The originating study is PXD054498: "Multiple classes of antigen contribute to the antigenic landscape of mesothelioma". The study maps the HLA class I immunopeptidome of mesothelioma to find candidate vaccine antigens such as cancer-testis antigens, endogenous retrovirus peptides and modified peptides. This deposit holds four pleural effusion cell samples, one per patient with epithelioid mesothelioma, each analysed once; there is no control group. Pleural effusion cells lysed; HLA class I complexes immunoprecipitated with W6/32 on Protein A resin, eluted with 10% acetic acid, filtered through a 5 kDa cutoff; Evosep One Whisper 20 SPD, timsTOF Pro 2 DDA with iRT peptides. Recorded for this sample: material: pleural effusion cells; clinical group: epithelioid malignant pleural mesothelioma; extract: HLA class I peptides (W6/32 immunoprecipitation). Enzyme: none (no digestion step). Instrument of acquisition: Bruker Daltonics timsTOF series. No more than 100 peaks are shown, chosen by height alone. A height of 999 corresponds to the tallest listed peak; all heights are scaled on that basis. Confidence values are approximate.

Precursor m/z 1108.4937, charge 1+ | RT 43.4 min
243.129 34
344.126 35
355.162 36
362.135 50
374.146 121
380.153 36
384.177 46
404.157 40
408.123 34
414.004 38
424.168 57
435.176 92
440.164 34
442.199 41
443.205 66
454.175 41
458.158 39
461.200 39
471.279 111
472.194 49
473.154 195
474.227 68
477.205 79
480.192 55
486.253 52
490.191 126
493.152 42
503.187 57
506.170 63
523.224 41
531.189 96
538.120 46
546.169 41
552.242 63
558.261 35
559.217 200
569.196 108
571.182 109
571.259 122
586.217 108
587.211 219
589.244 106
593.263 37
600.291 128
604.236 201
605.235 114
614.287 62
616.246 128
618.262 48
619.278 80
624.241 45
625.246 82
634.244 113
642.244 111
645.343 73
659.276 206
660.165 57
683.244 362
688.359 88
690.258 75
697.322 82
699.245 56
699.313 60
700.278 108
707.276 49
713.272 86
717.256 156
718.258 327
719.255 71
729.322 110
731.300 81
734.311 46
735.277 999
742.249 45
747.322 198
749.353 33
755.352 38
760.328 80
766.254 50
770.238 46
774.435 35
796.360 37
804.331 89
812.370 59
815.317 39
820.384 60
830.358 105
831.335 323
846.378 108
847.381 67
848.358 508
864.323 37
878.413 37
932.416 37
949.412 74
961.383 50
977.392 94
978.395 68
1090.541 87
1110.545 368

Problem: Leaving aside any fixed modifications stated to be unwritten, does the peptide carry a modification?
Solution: Negative.

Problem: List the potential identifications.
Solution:
- TEMQNMIEL 0.99

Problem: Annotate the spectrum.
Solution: 243.129 is y2-18, 362.135 is b3, 374.146 is internal MQN, 490.191 is b4, 503.187 is internal EMQN, 586.217 is b5-18, 587.211 is b5-17, 604.236 is b5, 605.235 is b5 13C, 707.276 is a6, 717.256 is b6-18, 718.258 is b6-17, 719.255 is b6-17 13C, 735.277 is b6, 830.358 is b7-18, 831.335 is b7-17, 848.358 is b7, 878.413 is y7, 949.412 is a8, 977.392 is b8, 978.395 is b8 13C

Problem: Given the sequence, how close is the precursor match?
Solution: The error is -6.9 ppm, given a calculated m/z of 1108.5013.

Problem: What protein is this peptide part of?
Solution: RNA-binding protein 12 (RBM12, Q9NTZ6), residues 77 to 85.

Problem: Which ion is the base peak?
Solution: That peak, m/z 735.277, is b6: the first 6 residues (TEMQNM), charge 1+.

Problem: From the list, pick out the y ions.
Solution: y7.